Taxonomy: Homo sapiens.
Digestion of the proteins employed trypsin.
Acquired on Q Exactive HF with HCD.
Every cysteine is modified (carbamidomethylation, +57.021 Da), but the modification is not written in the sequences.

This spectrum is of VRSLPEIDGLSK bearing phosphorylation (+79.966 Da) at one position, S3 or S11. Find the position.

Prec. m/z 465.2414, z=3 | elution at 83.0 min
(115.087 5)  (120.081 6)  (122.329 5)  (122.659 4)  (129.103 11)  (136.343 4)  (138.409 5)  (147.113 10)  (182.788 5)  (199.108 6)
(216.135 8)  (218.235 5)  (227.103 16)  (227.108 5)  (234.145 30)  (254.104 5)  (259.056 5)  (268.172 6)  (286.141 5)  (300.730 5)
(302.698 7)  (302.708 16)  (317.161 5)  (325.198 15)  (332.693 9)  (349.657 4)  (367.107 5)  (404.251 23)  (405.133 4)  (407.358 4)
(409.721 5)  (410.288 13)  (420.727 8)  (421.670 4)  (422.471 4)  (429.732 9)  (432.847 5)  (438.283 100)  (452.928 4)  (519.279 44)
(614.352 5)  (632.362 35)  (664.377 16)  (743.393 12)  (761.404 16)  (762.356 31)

Modification at S3 explains y5 at 519.279, y6 at 632.362 and b6 at 762.356; modification at S11 does not. Site: S3. Peptide: VRS(+79.97)LPEIDGLSK.

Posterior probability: 99%
Annotated peaks: 147.113 -> y1; 234.145 -> y2; 404.251 -> y4; 519.279 -> y5; 632.362 -> y6; 761.404 -> y7; 429.732 -> y8++; 317.161 -> b5++; 762.356 -> b6; 129.103 -> y1-H2O; 216.135 -> y2-H2O; 614.352 -> y6-H2O; 743.393 -> y7-H2O; 420.727 -> y8-H2O++; 325.198 -> b3-H3PO4; 438.283 -> b4-H3PO4; 268.172 -> b5-H3PO4++; 664.377 -> b6-H3PO4; 332.693 -> b6-H3PO4++; 199.108 -> internal PE-CO; 227.103 -> internal PE; 286.141 -> internal IDG